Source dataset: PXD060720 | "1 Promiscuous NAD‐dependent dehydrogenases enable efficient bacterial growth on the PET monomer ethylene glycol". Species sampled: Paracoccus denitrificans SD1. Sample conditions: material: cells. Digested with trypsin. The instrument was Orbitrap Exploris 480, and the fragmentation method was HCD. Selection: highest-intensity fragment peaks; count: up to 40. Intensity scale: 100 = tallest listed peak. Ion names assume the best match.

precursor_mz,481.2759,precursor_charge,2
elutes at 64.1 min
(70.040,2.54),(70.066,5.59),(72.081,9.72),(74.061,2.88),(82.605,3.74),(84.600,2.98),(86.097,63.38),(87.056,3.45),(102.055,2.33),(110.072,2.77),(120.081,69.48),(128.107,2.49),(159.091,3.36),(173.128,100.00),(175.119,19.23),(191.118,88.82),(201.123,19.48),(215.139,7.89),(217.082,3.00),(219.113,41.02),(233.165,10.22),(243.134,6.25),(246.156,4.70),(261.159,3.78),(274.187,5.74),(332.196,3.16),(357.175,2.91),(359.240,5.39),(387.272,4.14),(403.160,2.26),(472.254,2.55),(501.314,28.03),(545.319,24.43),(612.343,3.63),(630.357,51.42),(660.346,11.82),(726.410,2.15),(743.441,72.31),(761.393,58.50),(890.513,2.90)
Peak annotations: 72.081 = immonium V, 86.097 = immonium L/I, 87.056 = immonium N, 102.055 = immonium E, 120.081 = immonium F, 175.119 = y1, 191.118 = a2, 215.139 = internal LE-CO, 219.113 = b2, 233.165 = internal FL-CO, 243.134 = internal LE, 261.159 = internal FL, 274.187 = y2, 332.196 = b3, 357.175 = internal LEN, 387.272 = y3, 501.314 = y4, 612.343 = y5-H2O, 630.357 = y5, 726.410 = y6-NH3, 743.441 = y6, 890.513 = y7
Likeliest peptide: AFLENLVR
Est. probability: 99%
Modifications: none; Formula: C44H72N12O12; Calculated mass: 960.5393 Da; Matched intensity: 66%; Neutral mass: 960.537 Da